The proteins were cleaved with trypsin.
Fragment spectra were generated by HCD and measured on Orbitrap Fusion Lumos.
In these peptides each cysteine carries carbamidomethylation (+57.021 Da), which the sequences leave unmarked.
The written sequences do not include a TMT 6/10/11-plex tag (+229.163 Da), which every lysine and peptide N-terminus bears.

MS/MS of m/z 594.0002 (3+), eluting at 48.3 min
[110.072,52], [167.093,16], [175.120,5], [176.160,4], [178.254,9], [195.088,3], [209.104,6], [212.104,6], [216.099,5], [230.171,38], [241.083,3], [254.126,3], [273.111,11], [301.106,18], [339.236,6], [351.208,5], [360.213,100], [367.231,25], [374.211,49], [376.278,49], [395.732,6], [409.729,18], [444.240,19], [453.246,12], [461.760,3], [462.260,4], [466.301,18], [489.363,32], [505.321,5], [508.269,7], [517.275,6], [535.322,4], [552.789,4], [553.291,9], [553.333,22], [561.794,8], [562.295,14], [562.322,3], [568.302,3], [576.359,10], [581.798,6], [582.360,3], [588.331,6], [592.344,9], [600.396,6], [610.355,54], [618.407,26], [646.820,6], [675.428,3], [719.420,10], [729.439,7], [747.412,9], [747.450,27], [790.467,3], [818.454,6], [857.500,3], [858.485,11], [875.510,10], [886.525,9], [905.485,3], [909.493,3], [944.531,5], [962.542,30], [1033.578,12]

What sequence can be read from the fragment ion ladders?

With m/z 594.0002 and charge 3+, the precursor has a neutral mass of 1778.979 Da.

y series, C-terminal residue first, counted from water plus a proton (19.018):
y1 376.278: +357.260 = K(+229.16)
y2 489.363: +113.085 = L/I
y3 618.407: +129.044 = E
y4 747.450: +129.043 = E
y5 875.510: +128.060 = Q
y6 962.542: +87.032 = S
y7 1033.578: +71.036 = A
From the last y ion to the whole peptide (MH+): 746.41 = a stretch of undetermined residues

The b-ion series, read from the N-terminus, with a start of 1.007 (one proton):
b1 367.231: +366.224 = H with the terminal +229.16
b2 466.301: +99.070 = V
b3 553.333: +87.032 = S
b4 610.355: +57.022 = G
b5 747.412: +137.057 = H
b6 818.454: +71.042 = A
b7 905.485: +87.031 = S

The peptide in the match is HVSGHASQEELK, at 1778.968 Da by calculation. The ladders do not distinguish L from I.

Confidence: high, 99%
Fragment assignments:
| m/z | ion |
|---|---|
| 610.355 | b4 |
| 110.072 | immonium H |
| 376.278 | y1 |
| 374.211 | b5²⁺ |
| 230.171 | cleaved tag |
| 489.363 | y2 |
| 962.542 | y6 |
| 747.450 | y4 |
| 618.407 | y3 |
| 367.231 | b1 |
| 553.333 | b3 |
| 444.240 | b7-H2O²⁺ |
| 409.729 | b6²⁺ |
| 466.301 | b2 |
| 167.093 | GH-CO internal |
| 453.246 | b7²⁺ |
| 1033.578 | y7 |
| 858.485 | y5-NH3 |
| 719.420 | a5 |
| 875.510 | y5 |
| 592.344 | b4-H2O |
| 747.412 | b5 |
| 508.269 | b8-H2O²⁺ |
| 729.439 | y4-H2O |
| 588.331 | prec-NH3³⁺ |
| 818.454 | b6 |
| 581.798 | b9²⁺ |
| 600.396 | y3-H2O |
| 339.236 | a1 |
| 209.104 | HA internal |
| 517.275 | b8²⁺ |
| 944.531 | y6-H2O |
| 216.099 | SQ internal |
| 535.322 | b3-H2O |
| 857.500 | y5-H2O |
| 905.485 | b7 |
| 582.360 | a4 |
| 195.088 | GH internal |